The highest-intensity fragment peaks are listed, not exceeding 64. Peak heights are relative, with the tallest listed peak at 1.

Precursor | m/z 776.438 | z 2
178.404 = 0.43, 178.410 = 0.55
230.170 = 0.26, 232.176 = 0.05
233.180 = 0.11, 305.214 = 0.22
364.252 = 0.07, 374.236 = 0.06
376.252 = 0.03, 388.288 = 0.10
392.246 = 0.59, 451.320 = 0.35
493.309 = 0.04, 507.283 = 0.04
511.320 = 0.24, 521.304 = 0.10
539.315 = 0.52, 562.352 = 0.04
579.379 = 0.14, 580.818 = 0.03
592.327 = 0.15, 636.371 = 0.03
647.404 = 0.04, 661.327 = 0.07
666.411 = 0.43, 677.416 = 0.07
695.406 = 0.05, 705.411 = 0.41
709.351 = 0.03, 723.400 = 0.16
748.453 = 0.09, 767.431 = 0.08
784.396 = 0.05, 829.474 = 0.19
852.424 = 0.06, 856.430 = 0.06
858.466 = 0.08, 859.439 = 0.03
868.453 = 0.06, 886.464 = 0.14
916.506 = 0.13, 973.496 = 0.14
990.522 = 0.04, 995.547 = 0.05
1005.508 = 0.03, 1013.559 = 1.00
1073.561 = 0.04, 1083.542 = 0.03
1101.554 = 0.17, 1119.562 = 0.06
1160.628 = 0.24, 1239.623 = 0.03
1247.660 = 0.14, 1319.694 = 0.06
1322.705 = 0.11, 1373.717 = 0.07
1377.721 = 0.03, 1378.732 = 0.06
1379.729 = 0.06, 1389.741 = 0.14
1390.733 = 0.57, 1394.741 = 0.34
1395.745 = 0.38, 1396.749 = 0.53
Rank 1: [TMTpro]-SFPSYSQK[TMTpro] (0.99)
Chemical formula: C59[13C]14H112N12[15N]4O20
Intensity explained: 50%
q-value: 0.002
From protein: DNA topoisomerase 2-beta (TOP2B, Q02880)
Measured neutral mass: 1550.861 Da
Residues the ladder does not order: none
Interpreted peaks:
451.320,y1 +K[TMTpro]
579.379,y2 +Q
666.411,y3 +S
829.474,y4 +Y
916.506,y5 +S
1013.559,y6 +P
507.283,y6++
1160.628,y7 +F
580.818,y7++
392.246,b1 +[TMTpro]-S
539.315,b2 +F
636.371,b3 +P
723.400,b4 +S
886.464,b5 +Y
973.496,b6 +S
1101.554,b7 +Q
562.352,y2-NH3
995.547,y6-H2O
521.304,b2-H2O
868.453,b5-H2O
1083.542,b7-H2O
364.252,a1
511.320,a2
695.406,a4
858.466,a5
1073.561,a7
767.431,parent-H2O++
305.214,tag ion

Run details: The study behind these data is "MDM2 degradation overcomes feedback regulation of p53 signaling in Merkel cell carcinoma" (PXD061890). Sample: Homo sapiens. Protein cleavage by trypsin. The instrument was Orbitrap Fusion Lumos, and the fragmentation method was HCD.